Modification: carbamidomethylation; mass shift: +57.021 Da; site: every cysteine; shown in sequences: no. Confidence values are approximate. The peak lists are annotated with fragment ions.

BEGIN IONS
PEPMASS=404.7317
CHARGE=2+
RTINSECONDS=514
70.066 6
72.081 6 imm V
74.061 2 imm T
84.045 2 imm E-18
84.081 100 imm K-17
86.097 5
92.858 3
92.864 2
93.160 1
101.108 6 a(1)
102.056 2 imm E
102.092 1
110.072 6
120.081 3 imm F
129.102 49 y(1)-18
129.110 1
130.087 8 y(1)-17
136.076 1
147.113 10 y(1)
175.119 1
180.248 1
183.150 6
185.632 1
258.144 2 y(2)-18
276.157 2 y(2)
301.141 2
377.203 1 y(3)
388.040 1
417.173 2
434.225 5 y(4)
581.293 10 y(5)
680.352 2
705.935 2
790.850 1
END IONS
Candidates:
  KVFGTEK | secure
Modified residues: none | Formula: C37H61N9O11 | Monoisotopic mass: 807.4491 Da | Error: -0.3 ppm | Intensity explained: 81% | Cleavages seen: 5 of 6 | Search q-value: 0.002 | Neutral mass: 807.449 Da

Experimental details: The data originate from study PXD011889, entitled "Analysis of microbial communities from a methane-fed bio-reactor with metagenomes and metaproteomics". Conditions of this sample: organism: bioreactor microbial community (Methylocystis, Pseudoxanthomonas, Meiothermus); treatment: methane with selenate as electron acceptor. Cleavage enzyme: trypsin. These are HCD spectra acquired on Q Exactive Plus.